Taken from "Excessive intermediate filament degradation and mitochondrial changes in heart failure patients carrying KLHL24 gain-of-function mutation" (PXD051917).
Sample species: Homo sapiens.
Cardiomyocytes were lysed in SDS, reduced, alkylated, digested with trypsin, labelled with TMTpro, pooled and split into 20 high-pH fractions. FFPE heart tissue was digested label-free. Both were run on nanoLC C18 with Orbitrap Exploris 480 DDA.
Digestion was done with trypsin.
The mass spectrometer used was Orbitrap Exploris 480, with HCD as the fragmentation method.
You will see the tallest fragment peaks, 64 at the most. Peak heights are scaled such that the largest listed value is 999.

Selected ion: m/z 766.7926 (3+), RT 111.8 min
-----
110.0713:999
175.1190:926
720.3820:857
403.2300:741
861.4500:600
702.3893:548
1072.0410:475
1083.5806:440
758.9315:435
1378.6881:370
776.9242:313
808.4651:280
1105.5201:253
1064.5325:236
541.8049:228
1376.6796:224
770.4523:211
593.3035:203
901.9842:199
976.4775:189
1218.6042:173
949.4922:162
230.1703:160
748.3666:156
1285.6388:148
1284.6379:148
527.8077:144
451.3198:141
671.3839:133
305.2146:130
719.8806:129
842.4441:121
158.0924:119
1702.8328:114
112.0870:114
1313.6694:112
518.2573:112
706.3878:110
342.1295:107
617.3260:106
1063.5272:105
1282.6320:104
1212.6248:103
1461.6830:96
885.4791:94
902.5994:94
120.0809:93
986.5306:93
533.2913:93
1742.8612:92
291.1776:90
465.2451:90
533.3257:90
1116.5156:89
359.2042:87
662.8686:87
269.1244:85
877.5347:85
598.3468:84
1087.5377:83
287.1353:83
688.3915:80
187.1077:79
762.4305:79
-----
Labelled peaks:
451.32 → y1 +K[TMTpro]
902.60 → y5
877.53 → b6
1212.62 → b9 +M[Oxidation]TS
305.21 → tag ion
Plausible peptides:
1. [TMTpro]-TITSVAM[Oxidation]TSALPIIQK[TMTpro] (highly likely, 90%)
Molecular formula: C90[13C]14H182N20[15N]4O30S
Mass error: +1.5 ppm
Intensity explained: 4%
Bonds covered: 4 of 15
From protein: Perilipin-2 (PLIN2, Q99541)
Position in protein: 56-71
Protein's organism: Homo sapiens
Neutral mass: 2297.356 Da
Order not shown by the fragments: T1-A6, M7-S9, A10-L11, P12-Q15
Probably mixed in: [TMTpro]-HRLQNEIEDLMVDVER, 3+, precursor 767.40. Ions: y1 175.12, y3 403.23, y4 518.26, y5 617.33, y6 748.37, y7 861.45, y8 976.48, y9 1105.52, y10 1218.60, y12 1461.68, y14 1702.83